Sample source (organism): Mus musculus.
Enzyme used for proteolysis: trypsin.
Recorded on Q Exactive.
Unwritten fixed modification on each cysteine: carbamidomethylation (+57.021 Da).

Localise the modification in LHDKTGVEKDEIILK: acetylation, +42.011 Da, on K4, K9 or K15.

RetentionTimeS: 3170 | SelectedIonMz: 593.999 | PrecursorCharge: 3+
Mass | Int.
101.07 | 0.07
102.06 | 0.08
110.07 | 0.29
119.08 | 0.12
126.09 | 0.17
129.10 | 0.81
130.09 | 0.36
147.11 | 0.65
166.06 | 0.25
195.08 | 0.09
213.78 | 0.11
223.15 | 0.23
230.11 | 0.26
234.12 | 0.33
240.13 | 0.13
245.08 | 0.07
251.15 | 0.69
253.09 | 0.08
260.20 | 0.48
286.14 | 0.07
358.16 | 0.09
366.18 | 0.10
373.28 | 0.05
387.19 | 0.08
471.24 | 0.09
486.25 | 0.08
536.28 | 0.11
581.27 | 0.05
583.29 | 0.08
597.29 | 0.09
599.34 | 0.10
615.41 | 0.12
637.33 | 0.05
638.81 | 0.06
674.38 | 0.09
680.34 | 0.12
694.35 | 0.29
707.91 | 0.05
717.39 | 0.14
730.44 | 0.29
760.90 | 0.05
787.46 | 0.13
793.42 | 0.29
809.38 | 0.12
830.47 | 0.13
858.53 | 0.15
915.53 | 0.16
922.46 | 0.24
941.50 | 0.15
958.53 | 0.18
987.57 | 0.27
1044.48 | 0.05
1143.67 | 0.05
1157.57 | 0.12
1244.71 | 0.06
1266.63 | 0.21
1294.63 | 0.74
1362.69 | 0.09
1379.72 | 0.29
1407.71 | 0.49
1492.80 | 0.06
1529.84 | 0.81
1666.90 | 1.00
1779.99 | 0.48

Modification at K4 explains b6 at 694.35, b7 at 793.42 and y8 at 987.57; modification at K9 does not. Take y1 at 147.11, b11 at 1294.63 and b12 at 1407.71: this evidence fits K4 and not K15. The location is K4: LHDK(ac)TGVEKDEIILK.

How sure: 0.99
Explained peaks:
147.11 → y1
260.20 → y2
373.28 → y3
615.41 → y5
730.44 → y6
858.53 → y7
987.57 → y8
1143.67 → y10
1244.71 → y11
707.91 → y12++
1529.84 → y13
1666.90 → y14
251.15 → b2
366.18 → b3
536.28 → b4
637.33 → b5
694.35 → b6
793.42 → b7
922.46 → b8
583.29 → b10++
1294.63 → b11
1407.71 → b12
760.90 → b13++
129.10 → y1-H2O
130.09 → y1-NH3
638.81 → b11-H2O++
223.15 → a2
1266.63 → a11
1379.72 → a12
1779.99 → parent
245.08 → internal DE
253.09 → internal HD
286.14 → internal DK(ac)
358.16 → internal DEI
387.19 → internal DK(ac)T
471.24 → internal DEII
486.25 → internal KDEI
102.06 → Imm-E
110.07 → Imm-H
126.09 → Imm-K(ac)-NH3